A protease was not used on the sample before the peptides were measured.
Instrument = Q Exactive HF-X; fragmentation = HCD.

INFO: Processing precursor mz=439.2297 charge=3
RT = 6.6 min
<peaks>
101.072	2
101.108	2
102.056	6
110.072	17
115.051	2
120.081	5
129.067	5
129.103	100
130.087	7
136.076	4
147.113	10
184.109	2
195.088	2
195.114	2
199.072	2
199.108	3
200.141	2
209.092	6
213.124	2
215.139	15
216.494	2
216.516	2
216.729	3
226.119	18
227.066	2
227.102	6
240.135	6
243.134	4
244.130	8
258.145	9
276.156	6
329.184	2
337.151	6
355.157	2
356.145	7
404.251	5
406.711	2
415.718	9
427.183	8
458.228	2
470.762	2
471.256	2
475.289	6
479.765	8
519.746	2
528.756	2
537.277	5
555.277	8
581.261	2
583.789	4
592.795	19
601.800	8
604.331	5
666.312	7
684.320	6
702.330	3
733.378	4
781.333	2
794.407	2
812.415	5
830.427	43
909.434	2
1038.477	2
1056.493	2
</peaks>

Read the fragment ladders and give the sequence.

At charge 3+, a precursor m/z of 439.2297 gives a neutral mass of 1314.667 Da.

y series, C-terminal end first, starting from the mass of water plus a proton (19.018):
y1 147.113: +128.095 = K
y2 276.156: +129.043 = E
y3 404.251: +128.095 = K
y4 475.289: +71.038 = A
y5 604.331: +129.042 = E
y6 733.378: +129.047 = E
y7 830.427: +97.049 = P
Mass difference, last y ion to MH+: 485.25 = an unresolved gap

Together the steps give [485.25 Da]PEEAKEK, with each open stretch written as its mass.

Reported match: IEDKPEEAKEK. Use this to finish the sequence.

IEDK accounts for the 485.25 gap (calc. 485.249).
Total: 1314.667 Da calculated, 1314.667 Da from the precursor.

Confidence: 99%
Annotation:
- 101.108: immonium K
- 102.056: immonium E
- 129.103: y_1-H2O
- 130.087: y_1-NH3
- 147.113: y_1
- 215.139: a_2
- 243.134: b_2
- 258.145: y_2-H2O
- 276.156: y_2
- 329.184: EAK internal
- 356.145: PEE internal
- 404.251: y_3
- 406.711: y_7-H2O^2
- 415.718: y_7^2
- 427.183: PEEA internal
- 458.228: EEAK internal
- 470.762: y_8-H2O^2
- 471.256: y_8-NH3^2
- 475.289: y_4
- 479.765: y_8^2
- 537.277: y_9^2
- 555.277: PEEAK internal
- 592.795: y_10-H2O^2
- 601.800: y_10^2
- 604.331: y_5
- 684.320: PEEAKE internal
- 733.378: y_6
- 812.415: y_7-H2O
- 830.427: y_7